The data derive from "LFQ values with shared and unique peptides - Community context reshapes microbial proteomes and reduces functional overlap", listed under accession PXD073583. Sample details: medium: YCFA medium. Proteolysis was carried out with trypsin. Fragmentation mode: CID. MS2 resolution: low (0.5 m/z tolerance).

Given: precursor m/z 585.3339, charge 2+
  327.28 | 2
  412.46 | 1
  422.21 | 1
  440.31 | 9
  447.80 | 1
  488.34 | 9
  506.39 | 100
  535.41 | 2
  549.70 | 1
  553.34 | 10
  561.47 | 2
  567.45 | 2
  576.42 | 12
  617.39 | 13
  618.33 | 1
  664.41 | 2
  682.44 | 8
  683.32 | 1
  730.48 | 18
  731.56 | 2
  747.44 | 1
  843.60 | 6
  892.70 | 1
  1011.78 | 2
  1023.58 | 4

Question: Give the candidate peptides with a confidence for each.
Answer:
1. ASPALLEPIMK: very strong

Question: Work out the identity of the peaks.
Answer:
440.31	b5
488.34	y4
506.39	y9 2+
535.41	b6-H2O
553.34	b6
576.42	precursor-H2O 2+
617.39	y5
618.33	y5 M+1
664.41	b7-H2O
682.44	b7
683.32	b7 M+1
730.48	y6
731.56	y6 M+1
843.60	y7
1011.78	y9
1023.58	b10

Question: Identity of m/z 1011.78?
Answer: The peak at m/z 1011.78 belongs to y9, i.e. the last 9 residues (PALLEPIMK), charge 1+.